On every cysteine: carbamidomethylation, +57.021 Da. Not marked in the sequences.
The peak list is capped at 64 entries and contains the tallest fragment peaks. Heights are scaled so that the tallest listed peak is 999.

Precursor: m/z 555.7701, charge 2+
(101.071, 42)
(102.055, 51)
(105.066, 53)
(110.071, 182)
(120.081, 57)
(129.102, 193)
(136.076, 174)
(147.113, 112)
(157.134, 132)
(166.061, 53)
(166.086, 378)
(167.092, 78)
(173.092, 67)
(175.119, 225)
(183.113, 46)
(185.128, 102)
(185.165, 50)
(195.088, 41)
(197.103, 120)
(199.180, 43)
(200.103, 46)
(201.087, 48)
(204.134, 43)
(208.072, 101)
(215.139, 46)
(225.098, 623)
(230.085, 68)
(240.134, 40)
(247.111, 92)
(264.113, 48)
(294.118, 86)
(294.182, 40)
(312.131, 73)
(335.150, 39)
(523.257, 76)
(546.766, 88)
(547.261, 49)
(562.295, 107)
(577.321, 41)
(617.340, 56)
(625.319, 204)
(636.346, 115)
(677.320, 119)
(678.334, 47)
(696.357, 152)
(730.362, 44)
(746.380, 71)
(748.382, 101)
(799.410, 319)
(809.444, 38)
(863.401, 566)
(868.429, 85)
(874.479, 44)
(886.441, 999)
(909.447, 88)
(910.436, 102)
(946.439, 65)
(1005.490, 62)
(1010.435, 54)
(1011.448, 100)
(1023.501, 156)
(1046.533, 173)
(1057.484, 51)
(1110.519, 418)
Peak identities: 886.44 = y_7, 225.10 = b_2, 799.41 = y_6, 175.12 = y_1, 110.07 = imm. H, 136.08 = imm. Y, 1023.50 = y_8, 157.13 = int LA-CO, 197.10 = a_2, 636.35 = y_5, 185.13 = int LA, 546.77 = p-H2O²⁺, 294.12 = b_3-H2O, 868.43 = y_7-H2O, 312.13 = b_3, 1005.49 = y_8-H2O, 547.26 = p-NH3²⁺
Peptide candidates: {"SHSYYNLAR": "99%"}
PTMs: none | Chemical formula: C49H71N15O15 | Calculated monoisotopic mass: 1109.5254 Da | Error: +0.2 ppm | Intensity explained: 44% | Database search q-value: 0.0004 | Precursor neutral mass: 1109.526 Da

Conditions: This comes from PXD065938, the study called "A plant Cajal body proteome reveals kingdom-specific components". The material is from Nicotiana benthamiana. Sample details: material: leaf nuclear fractions and isolated Cajal bodies; extract: fluorescence-activated sorted nuclei and particles, crosslink reversed; method: label-free, Orbitrap Exploris 480, top20 HCD; pooled peak list. Peptides were produced with trypsin as the protease. Fragment peaks have been charge-reduced to 1+ wherever their charge could be determined.